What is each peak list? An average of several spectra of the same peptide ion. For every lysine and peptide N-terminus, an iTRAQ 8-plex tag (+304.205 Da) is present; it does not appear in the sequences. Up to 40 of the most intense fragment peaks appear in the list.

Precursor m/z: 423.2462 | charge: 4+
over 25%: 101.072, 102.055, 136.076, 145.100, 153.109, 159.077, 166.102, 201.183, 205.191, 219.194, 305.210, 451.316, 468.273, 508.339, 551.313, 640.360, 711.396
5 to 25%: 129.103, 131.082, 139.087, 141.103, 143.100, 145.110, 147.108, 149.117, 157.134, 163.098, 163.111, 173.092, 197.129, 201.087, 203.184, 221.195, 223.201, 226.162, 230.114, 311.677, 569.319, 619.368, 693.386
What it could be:
1. YTAAITGAEGK (prob. 0.99)
Chemical formula: C61[13C]14H124N18[15N]2O23 | Monoisotopic mass: 1688.9559 Da | Share of listed intensity explained: 45% | Backbone bonds with an ion: 6 of 10 | Protein match: Small ribosomal subunit protein bS6 (rpsF, P02358) | Protein's organism: Escherichia coli
Peak identities:
508.339 y2
136.076 imm Y
711.396 b4
102.055 imm E
640.360 b3
451.316 y1
468.273 b1
305.210 cleaved tag
551.313 b2-H2O
569.319 b2
230.114 TGA internal
619.368 y3-H2O
226.162 y1^2
693.386 b4-H2O

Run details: Source organism: Escherichia coli. How were the ions fragmented? By HCD.